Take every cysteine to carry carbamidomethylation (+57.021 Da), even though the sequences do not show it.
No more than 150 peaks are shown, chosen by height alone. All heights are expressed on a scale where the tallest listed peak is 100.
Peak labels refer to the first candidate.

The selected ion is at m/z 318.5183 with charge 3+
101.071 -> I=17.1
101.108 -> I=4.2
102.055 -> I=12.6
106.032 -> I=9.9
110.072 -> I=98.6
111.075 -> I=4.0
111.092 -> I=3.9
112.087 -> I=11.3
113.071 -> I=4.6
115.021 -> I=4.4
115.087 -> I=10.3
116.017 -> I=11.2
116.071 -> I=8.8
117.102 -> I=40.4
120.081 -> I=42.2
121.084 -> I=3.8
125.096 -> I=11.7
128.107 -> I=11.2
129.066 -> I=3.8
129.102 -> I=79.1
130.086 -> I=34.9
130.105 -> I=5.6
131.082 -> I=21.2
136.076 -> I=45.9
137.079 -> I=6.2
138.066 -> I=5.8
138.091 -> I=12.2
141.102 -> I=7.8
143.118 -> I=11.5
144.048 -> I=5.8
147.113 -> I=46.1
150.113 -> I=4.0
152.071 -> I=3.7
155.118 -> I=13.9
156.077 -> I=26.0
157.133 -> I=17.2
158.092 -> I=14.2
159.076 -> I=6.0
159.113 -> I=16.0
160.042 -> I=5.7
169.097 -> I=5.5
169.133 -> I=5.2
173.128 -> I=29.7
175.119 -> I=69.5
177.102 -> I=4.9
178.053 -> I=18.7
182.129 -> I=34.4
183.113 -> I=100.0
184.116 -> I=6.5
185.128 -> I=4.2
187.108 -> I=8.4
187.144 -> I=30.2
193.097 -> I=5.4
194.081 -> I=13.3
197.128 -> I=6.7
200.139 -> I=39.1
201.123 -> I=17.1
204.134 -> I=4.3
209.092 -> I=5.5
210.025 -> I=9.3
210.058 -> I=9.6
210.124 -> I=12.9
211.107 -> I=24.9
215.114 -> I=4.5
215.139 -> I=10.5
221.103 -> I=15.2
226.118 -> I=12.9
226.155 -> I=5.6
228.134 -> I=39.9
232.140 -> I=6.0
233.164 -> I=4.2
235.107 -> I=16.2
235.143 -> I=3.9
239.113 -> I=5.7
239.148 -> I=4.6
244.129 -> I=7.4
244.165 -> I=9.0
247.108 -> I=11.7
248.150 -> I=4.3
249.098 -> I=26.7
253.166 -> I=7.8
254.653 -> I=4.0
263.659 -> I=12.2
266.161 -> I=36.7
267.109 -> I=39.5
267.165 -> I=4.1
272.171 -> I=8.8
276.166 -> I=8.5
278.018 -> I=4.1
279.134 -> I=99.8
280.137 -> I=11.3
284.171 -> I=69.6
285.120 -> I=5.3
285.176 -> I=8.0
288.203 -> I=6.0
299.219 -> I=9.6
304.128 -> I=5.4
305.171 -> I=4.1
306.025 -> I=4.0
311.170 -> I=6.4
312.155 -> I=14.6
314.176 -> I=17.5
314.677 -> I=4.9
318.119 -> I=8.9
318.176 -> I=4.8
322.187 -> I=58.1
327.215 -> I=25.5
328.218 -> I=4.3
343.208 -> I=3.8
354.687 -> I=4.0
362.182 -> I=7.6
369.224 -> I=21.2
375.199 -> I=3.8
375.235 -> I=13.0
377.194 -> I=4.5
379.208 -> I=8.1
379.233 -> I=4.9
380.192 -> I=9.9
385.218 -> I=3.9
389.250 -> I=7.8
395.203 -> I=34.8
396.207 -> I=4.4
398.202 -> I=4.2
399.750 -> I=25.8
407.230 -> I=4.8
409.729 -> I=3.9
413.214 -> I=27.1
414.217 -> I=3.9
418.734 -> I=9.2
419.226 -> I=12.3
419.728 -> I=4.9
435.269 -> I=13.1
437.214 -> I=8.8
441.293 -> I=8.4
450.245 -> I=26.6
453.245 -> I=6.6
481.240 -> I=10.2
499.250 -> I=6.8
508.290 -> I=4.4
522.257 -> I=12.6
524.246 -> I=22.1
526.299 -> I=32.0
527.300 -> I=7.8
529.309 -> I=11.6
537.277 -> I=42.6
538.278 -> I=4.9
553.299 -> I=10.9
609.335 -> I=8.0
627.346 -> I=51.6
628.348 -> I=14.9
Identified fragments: [(147.113, "y1 +K"), (284.171, "y2 +H"), (413.214, "y3 +E"), (526.299, "y4 +L"), (627.346, "y5 +T"), (314.176, "y5^2+"), (228.134, "b2 +VQ"), (129.102, "y1-H2O"), (130.086, "y1-NH3"), (266.161, "y2-H2O"), (395.203, "y3-H2O"), (508.290, "y4-H2O"), (609.335, "y5-H2O"), (305.171, "y5-H2O^2+"), (418.734, "y7-H2O^2+"), (419.226, "y7-NH3^2+"), (210.124, "b2-H2O"), (211.107, "b2-NH3"), (200.139, "a2"), (362.182, "internal-LEH-H2O"), (380.192, "internal-LEH"), (481.240, "internal-TLEH"), (101.071, "Imm-Q"), (101.108, "Imm-K"), (102.055, "Imm-E"), (110.072, "Imm-H"), (111.075, "Imm-H iso1"), (130.105, "y1-H2O iso1"), (267.165, "y2-H2O iso1"), (285.176, "y2 iso1"), (314.677, "y5^2+ iso1"), (396.207, "y3-H2O iso1"), (414.217, "y3 iso1"), (419.728, "y7-NH3^2+ iso1"), (527.300, "y4 iso1"), (628.348, "y5 iso1")]
What it could be:
1. VQVTLEHK - 50%
2. VQVTIEHK - 50%
The I/L forms fit the peaks equally well.
Measured neutral mass: 952.533 Da

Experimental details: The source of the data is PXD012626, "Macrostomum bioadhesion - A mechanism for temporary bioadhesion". Source organism: Macrostomum lignano. Experimental condition: strain: DV1; material: adhesive footprints. enzyme=trypsin. Peptides were fragmented with HCD and the spectra were recorded on Q Exactive.